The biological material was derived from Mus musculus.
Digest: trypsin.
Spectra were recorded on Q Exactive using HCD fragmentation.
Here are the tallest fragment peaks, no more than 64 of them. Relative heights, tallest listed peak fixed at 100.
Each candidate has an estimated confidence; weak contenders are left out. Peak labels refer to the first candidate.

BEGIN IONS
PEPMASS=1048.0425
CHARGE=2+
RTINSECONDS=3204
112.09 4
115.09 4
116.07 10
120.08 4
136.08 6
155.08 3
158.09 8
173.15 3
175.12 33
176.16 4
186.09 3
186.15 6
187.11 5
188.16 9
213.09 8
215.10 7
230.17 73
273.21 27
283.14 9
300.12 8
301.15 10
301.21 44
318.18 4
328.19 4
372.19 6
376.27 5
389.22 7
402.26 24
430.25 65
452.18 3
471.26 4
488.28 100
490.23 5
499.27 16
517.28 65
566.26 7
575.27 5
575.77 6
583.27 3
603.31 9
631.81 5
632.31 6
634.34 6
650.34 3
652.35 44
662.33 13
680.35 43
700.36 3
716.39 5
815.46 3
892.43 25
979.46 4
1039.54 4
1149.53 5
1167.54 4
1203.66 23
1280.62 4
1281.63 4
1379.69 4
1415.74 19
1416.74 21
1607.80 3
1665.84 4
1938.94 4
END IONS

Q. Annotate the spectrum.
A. 112.09 (immonium R-NH3), 136.08 (immonium Y), 158.09 (y1-NH3), 175.12 (y1), 187.11 (internal-DV-CO), 213.09 (internal-PD), 215.10 (internal-DV), 230.17 (intact tag), 273.21 (a1), 300.12 (internal-PDS), 301.15 (y2-NH3), 301.21 (b1), 318.18 (y2), 328.19 (internal-VID), 372.19 (y3-NH3), 389.22 (y3), 402.26 (a2), 430.25 (b2), 471.26 (y4-NH3), 488.28 (y4), 499.27 (b3-H2O), 517.28 (b3), 603.31 (y5), 652.35 (a4), 662.33 (b4-H2O), 680.35 (b4), 716.39 (y6), 815.46 (y7), 892.43 (b6), 979.46 (b7), 1039.54 (precursor-NH3^2+), 1149.53 (b9-H2O), 1167.54 (b9), 1203.66 (y11), 1280.62 (b10), 1281.63 (b10 isotope), 1379.69 (b11), 1415.74 (y13), 1416.74 (y13 isotope), 1607.80 (b13), 1665.84 (y15)

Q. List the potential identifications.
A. [+229.1629]-AESYPDSSTLVIDVAE[+14.0157]R
ID confidence: 90%

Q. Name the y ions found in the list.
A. y1, y2, y3, y4, y5, y6, y7, y11, y13 and y15.

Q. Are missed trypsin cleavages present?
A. Zero.